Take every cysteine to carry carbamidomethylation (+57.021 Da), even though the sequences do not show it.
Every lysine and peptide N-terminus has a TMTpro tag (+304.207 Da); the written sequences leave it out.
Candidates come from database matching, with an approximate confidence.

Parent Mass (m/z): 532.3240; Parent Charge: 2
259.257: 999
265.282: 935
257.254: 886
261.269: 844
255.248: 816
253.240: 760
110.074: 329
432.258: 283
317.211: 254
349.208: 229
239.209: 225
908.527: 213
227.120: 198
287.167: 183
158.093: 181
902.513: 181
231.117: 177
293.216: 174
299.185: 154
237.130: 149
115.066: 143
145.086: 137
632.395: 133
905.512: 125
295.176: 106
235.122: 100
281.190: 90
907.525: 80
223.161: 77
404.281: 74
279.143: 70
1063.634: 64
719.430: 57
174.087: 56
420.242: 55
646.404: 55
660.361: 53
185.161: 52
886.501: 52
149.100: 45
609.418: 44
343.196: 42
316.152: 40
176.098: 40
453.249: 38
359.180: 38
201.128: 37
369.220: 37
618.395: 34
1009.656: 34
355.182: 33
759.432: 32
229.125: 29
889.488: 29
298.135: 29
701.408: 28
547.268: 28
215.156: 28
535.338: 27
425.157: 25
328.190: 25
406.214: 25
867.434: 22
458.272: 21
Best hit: VLDSVAR (0.80); alternatively something else (0.20)
Precursor neutral mass: 1062.633 Da
Fragment assignments: 432.258 y4, 660.361 y6 +LD, 404.281 b1 +V, 632.395 b3 +LD, 719.430 b4 +S, 158.093 y1-NH3, 229.125 y2-NH3, 701.408 b4-H2O

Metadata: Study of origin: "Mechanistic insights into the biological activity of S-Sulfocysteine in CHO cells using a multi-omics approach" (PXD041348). Source organism: Cricetulus griseus. Sample conditions: run type: fraction series; strain: CHO-K1 GS; material: cells; extract: tryptic peptides, high pH reversed-phase fraction; fraction: fraction 3. Enzymatic digestion was performed using trypsin. These spectra were measured on timsTOF Pro.